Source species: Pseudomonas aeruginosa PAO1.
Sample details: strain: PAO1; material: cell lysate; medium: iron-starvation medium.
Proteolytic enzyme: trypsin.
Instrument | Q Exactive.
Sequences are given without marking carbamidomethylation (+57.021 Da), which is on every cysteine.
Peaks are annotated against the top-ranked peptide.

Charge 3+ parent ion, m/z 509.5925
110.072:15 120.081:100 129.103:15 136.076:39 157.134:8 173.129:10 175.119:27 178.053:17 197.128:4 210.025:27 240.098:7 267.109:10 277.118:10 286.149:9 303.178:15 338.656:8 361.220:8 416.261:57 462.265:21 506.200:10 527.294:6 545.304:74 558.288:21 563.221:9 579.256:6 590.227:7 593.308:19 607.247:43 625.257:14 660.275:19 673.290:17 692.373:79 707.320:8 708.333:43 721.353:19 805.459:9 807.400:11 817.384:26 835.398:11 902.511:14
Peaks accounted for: H immonium at 110.072, F immonium at 120.081, y1 at 175.119, b2-H2O at 240.098, int. EH at 267.109, int. FE at 277.118, y2-NH3 at 286.149, y2 at 303.178, y3 at 416.261, b4-H2O at 506.200, y4-H2O at 527.294, y4 at 545.304, b5-H2O at 607.247, b5 at 625.257, y5 at 692.373, y6 at 805.459, a7 at 807.400, b7-H2O at 817.384, b7 at 835.398, y7 at 902.511
Best match: EQEHTPLFELQR (0.50); else EQEHTPLFEIQR (0.50)
Neutral mass: 1525.756 Da